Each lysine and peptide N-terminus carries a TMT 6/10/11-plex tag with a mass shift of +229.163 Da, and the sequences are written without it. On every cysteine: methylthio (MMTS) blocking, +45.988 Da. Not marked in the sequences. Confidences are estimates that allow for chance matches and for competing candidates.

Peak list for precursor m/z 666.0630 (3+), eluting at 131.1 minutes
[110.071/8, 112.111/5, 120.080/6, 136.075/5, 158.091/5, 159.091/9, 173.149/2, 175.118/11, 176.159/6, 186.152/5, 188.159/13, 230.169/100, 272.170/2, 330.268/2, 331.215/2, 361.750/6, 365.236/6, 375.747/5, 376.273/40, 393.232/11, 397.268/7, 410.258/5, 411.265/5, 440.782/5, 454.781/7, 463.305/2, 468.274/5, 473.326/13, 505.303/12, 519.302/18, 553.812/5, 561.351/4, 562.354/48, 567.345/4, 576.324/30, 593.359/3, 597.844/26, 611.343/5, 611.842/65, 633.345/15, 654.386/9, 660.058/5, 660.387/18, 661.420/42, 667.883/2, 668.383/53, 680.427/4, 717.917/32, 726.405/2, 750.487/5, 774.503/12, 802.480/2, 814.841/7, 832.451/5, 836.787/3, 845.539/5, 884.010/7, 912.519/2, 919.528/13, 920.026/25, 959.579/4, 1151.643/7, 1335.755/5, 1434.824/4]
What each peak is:
  230.169 intact tag
  611.842 b7^2+
  668.383 b8^2+
  562.354 y2
  661.420 y3
  376.273 y1
  717.917 b9^2+
  576.324 b6^2+
  519.302 b5^2+
  660.387 p-NH3^3+
  774.503 y4
  393.232 b1
  159.091 W immonium
  1151.643 b6
  454.781 b4^2+
  365.236 a1
  411.265 b3^2+
  1335.755 b8
  660.058 p-H2O^3+
  136.075 Y immonium
  750.487 b2
  845.539 y5
  375.747 b2^2+
  959.579 y6
  1434.824 b9
  802.480 y10^2+
  331.215 y3^2+
Best hit: YKASENAIVWK
Probability: 0.99
Modified residues: only the fixed ones
Chemical formula: C85[13C]12H153N18[15N]3O23
Calculated mass: 1995.1762 Da
Observed mass: 1995.167 Da
Residues whose order the peaks leave open: none

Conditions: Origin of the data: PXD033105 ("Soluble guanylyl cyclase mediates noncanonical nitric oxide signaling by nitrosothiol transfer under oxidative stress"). The study's record names Mus musculus and Rattus norvegicus. Proteins were digested with trypsin. Mass spectrometer used: Q Exactive HF.